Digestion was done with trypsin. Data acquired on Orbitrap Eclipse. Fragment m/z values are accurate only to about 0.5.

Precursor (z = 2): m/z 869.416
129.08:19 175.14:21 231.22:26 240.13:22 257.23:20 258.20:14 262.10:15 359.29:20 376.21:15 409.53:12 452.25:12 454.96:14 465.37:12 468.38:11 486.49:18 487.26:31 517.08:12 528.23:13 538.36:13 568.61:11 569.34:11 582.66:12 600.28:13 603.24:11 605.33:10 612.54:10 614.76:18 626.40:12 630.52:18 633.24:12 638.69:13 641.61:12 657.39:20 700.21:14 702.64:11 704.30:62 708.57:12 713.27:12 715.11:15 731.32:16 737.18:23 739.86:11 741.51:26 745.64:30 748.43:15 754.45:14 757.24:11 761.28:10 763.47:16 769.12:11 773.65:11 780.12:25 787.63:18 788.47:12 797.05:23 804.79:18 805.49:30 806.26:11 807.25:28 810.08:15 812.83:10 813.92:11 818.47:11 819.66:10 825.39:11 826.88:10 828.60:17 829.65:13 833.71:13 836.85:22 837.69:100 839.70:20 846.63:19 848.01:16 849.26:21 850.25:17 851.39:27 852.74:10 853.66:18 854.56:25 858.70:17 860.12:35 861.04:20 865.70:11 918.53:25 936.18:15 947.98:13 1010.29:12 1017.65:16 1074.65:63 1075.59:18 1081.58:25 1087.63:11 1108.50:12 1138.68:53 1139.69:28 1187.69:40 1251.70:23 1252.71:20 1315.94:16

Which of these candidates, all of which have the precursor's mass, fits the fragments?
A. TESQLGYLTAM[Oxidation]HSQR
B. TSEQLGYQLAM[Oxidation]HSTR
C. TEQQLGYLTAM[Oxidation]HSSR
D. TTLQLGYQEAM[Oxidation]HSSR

C, TEQQLGYLTAM[Oxidation]HSSR. A count of matched b and y ions gives 6 for A, 2 for B, 19 for C and 9 for D.

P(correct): 99%
Fragment ions:
mz,ion
704.30,y6
1138.68,y10
860.12,prec-H2O^2
487.26,b4
805.49,y7
745.64,y13-H2O^2
1139.69,y10 isotope
231.22,b2
918.53,y8
1081.58,y9
1251.70,y11
175.14,y1
359.29,b3
657.39,b6
486.49,y4
1017.65,b9-NH3
262.10,y2
754.45,y13^2
600.28,b5
633.24,y5
1087.63,b10-H2O